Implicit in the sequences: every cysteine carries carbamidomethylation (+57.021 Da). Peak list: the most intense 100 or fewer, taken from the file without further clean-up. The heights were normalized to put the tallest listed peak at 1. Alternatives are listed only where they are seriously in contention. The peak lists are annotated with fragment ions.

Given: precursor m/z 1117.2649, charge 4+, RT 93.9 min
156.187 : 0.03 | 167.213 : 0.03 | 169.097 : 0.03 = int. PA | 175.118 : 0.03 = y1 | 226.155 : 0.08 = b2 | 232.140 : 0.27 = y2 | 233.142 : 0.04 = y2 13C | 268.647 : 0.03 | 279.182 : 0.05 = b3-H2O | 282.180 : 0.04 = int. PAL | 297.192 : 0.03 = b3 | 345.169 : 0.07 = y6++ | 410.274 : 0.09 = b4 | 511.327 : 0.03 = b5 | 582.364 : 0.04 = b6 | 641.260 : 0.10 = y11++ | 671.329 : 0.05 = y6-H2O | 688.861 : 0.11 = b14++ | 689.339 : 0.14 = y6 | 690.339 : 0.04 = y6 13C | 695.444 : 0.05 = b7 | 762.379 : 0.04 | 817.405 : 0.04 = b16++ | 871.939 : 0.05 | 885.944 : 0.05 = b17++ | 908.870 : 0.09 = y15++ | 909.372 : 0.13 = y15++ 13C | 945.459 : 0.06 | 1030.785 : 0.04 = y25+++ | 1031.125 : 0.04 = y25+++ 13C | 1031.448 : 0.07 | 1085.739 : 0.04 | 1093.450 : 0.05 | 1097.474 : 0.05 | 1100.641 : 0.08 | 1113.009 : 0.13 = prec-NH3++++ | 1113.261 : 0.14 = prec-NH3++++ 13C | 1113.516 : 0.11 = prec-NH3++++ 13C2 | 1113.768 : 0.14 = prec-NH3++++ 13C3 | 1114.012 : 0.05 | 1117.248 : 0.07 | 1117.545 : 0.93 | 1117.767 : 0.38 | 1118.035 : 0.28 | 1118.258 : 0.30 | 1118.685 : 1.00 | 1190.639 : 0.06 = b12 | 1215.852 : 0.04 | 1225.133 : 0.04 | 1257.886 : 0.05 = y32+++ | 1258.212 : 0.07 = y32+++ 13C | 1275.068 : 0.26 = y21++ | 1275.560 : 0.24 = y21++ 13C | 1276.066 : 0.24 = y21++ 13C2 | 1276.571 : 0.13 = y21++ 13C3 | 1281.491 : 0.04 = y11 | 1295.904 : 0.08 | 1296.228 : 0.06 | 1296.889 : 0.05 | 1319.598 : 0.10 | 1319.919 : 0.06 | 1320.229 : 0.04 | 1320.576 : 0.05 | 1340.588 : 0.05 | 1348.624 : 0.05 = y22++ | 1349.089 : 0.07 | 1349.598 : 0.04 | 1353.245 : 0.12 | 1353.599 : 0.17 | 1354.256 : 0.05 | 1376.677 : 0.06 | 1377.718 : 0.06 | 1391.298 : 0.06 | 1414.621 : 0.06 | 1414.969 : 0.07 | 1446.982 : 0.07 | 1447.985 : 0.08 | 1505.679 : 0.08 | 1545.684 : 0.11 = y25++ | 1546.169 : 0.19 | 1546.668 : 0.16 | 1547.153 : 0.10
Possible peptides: {"KPALTAIEGTAHGEPCHFPFLFLDKEYDECTSDGREDGR": 0.90}
Molecular formula: C194H289N53O65S2
Monoisotopic mass: 4465.0379 Da
Share of listed intensity explained: 38%
Bond coverage: 16 of 38
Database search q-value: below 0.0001
Taxon: Homo sapiens
Residues whose order the peaks leave open: K1-P2, E8-H12, G13-E14, P15-C16, P19-D24, K25-D28, E29-D33, G34-D37

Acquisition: Sample species: Homo sapiens. Sample conditions: material: retinal pigment epithelium, organelle-enriched fraction; clinical group: no AMD (Minnesota Grading System stage 1). Digestion protease: trypsin. Instrument: Orbitrap Fusion Lumos.